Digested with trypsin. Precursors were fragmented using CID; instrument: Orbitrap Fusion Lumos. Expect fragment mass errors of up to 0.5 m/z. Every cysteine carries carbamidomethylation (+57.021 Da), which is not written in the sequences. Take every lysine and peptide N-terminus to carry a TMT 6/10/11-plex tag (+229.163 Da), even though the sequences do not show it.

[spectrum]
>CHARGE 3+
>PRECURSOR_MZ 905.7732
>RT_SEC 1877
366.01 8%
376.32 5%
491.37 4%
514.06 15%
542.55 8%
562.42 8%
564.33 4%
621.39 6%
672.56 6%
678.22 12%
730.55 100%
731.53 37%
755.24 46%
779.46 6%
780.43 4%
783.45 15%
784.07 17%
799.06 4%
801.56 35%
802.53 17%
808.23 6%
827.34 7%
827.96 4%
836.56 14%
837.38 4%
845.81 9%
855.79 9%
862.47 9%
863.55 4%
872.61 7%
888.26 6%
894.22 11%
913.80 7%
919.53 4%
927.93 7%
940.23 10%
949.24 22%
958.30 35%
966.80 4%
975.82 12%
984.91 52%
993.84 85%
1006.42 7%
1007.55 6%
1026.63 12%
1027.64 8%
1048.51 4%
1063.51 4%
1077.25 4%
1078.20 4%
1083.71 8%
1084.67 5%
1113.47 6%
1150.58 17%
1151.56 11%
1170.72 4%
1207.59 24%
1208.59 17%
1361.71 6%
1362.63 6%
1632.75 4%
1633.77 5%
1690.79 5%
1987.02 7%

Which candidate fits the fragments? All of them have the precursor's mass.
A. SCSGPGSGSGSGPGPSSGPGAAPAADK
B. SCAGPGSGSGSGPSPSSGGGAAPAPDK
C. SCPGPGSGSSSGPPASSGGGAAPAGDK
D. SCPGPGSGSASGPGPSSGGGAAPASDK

The answer is A.

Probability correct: 0.99
Peak annotations: y1 (376.32), y2 (491.37), y3 (562.42), y5 (730.55), y5 2+ (366.01), y6 (801.56), y7 (872.61), y9 (1026.63), y9 2+ (514.06), y10 (1083.71), y10 2+ (542.55), y11 (1170.72), y13 2+ (678.22), y15 2+ (755.24), y16 2+ (783.45), y18 2+ (855.79), b3 (564.33), b4 (621.39), b7 (862.47), b8 (919.53), b9 (1006.42), b10 (1063.51), b11 (1150.58), b12 (1207.59), b14 (1361.71), b17 (1632.75), b18 2+ (845.81), b19 2+ (894.22), b21 2+ (958.30), b22 2+ (993.84), b14-H2O 2+ (672.56), b18-H2O 2+ (836.56), b21-H2O 2+ (949.24), b22-H2O 2+ (984.91), y5 M+1 (731.53), y6 M+1 (802.53), b7 M+1 (863.55), b9 M+1 (1007.55), y9 M+1 (1027.64), y10 M+1 (1084.67), b11 M+1 (1151.56), b12 M+1 (1208.59), b14 M+1 (1362.63)